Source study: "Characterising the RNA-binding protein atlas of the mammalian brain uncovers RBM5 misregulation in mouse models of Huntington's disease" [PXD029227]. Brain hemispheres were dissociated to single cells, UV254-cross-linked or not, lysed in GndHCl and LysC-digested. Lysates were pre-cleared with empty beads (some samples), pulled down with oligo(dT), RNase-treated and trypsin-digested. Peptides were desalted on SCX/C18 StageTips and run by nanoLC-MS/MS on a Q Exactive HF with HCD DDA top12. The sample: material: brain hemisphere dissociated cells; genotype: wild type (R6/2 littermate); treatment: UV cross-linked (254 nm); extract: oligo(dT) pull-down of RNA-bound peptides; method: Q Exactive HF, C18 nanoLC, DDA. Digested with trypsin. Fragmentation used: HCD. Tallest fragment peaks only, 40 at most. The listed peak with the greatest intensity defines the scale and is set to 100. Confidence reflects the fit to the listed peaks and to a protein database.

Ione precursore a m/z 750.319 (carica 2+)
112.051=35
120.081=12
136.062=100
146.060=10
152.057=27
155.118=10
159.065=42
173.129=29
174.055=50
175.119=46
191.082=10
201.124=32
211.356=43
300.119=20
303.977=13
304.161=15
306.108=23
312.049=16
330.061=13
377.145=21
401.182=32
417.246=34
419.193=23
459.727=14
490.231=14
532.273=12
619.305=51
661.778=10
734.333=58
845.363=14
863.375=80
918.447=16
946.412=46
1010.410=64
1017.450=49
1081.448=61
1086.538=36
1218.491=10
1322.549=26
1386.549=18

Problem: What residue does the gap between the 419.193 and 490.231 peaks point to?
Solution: The match is alanine (A): gap 71.038, residue mass 71.037.

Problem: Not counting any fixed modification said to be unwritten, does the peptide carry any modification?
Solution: Yes, it carries dioxidation on W3 and oxidation on M5.

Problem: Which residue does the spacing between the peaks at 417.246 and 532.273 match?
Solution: The gap equals 115.027 and corresponds to aspartate (D), which has a residue mass of 115.027.

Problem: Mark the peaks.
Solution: 175.119 y1; 304.161 y2; 417.246 y3; 532.273 y4; 619.305 y5; 734.333 y6; 863.375 y7; 1010.410 y8; 1081.448 y9; 1386.549 y11; 201.124 b2; 419.193 b3; 490.231 b4; 845.363 y7-H2O; 946.412 y8-CH4SO; 1017.450 y9-CH4SO; 1322.549 y11-CH4SO; 401.182 b3-H2O; 173.129 a2; 306.108 int. SW(+31.99); 377.145 int. SW(+31.99)A

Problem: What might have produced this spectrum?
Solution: ISW(+31.99)AM(+15.99)EDSDLER (prob. 0.90)

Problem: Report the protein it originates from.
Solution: Phytanoyl-CoA hydroxylase-interacting protein (Phyhip, Q8K0S0), residues 22 to 33.